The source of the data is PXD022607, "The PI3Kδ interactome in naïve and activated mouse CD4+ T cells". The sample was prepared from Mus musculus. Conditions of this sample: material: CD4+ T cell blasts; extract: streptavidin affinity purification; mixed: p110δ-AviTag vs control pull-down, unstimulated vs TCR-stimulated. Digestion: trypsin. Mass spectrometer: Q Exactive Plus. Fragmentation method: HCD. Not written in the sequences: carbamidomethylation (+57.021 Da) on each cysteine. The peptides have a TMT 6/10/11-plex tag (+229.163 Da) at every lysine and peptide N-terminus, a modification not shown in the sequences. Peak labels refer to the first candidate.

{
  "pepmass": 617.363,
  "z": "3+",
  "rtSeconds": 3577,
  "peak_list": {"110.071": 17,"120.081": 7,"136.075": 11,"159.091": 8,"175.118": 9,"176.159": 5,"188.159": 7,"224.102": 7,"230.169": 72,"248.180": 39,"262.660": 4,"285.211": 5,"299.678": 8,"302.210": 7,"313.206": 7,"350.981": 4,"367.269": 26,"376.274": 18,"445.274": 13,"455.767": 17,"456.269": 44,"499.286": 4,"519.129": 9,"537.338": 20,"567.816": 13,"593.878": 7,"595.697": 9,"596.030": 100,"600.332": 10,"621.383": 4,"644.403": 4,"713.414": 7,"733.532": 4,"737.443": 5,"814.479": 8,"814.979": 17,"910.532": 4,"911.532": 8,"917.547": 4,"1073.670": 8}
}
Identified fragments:
ion	m/z
y1 +K	376.274
y2 +K	733.532
y2(2+)	367.269
y5 +PQD	1073.670
y5(2+)	537.338
y6(2+) +L	593.878
y7(2+) +T	644.403
y8(2+) +W	737.443
b2-CH4SO	499.286
b3-CH4SO	600.332
b4-CH4SO	713.414
parent-CH4SO(3+)	596.030
imm W	159.091
whole tag	230.169
Candidate: M[Oxidation]WTLPQDKK
Probability: 0.99
Modifications: oxidation on M1
Chemical formula: C76[13C]12H143N16[15N]3O21S
Share of listed intensity explained: 51%
Bonds covered: 6 of 8
From protein: p21-activated protein kinase-interacting protein 1 (Pak1ip1, Q9DCE5)
Residues: 273-281
Protein's organism: Mus musculus
Measured neutral mass: 1849.067 Da
Residues the ladder does not order: P5-D7